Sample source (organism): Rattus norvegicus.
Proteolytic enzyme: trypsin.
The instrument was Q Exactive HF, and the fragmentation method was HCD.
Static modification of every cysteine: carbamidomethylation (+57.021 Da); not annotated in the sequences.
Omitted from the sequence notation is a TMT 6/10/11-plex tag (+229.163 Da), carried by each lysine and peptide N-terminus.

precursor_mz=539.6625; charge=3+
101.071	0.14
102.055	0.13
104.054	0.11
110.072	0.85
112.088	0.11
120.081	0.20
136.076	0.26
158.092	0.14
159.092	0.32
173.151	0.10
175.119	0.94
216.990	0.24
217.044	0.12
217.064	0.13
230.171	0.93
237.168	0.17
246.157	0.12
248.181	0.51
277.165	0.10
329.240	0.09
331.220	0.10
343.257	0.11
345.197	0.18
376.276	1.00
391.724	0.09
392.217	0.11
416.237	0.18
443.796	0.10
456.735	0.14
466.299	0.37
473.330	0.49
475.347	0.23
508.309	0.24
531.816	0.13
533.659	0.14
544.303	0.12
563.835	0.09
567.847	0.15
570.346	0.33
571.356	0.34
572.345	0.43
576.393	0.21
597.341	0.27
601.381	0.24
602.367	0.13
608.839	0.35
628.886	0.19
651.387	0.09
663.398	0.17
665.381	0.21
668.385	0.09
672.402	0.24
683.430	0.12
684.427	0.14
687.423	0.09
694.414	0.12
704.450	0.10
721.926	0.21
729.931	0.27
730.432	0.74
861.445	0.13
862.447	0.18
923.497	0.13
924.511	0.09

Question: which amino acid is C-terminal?
Arginine, symbol R.

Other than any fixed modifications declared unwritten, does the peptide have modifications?
None.

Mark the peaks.
175.119,y1
230.171,tag ion
572.345,b6++
508.309,b5++
601.381,y8++
672.402,b8++
721.926,b9++
628.886,b7++
416.237,b2
663.398,b8-H2O++
158.092,y1-NH3
101.071,immonium Q
533.659,p-H2O+++
602.367,y5
102.055,immonium E
112.088,immonium R-NH3
443.796,b4++
563.835,b6-NH3++

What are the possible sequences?
ADKLEQISVR
Posterior probability: 0.99

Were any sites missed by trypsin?
Missed after K3; count 1.

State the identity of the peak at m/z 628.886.
mz=628.886; ion=b7++; description=the first 7 residues (ADKLEQI), charge 2+

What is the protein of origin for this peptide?
Extracellular matrix organizing protein FRAS1 (Fras1, A0A8I6AIZ0), residues 2134 to 2143; it is shared, with other genes numbering 1.

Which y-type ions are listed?
y1, y5 and y8.